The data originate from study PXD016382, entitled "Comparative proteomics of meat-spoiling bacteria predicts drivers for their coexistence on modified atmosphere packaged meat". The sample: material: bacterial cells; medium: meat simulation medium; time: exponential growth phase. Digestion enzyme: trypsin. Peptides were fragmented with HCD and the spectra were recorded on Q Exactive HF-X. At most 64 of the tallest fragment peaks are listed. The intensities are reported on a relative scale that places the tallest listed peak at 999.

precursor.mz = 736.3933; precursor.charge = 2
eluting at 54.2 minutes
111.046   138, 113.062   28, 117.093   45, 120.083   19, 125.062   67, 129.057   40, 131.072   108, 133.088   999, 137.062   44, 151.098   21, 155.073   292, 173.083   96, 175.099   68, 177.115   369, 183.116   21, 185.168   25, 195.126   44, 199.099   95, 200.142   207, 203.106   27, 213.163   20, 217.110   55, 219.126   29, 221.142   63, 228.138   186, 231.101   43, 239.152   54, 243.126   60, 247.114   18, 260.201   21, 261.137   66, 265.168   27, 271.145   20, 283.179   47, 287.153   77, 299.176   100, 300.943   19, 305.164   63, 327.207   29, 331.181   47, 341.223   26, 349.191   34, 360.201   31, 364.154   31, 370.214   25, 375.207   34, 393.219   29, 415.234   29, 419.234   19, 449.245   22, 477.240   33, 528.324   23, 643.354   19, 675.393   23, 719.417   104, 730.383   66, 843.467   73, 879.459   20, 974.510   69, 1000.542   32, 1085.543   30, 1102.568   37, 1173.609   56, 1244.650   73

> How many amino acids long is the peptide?
It has 14 residues.

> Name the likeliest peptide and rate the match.
1. NIAAQMLSDINGPK	0.99

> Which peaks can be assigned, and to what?
y4 415.234, y5 528.324, y6 643.354, y7 730.383, y8 843.467, y9 974.510, y10 1102.568, y11 1173.609, y12 1244.650, b2 228.138, b3 299.176, b4 370.214, y3-H2O 283.179, y10-NH3 1085.543, a2 200.142, int AAQ 271.145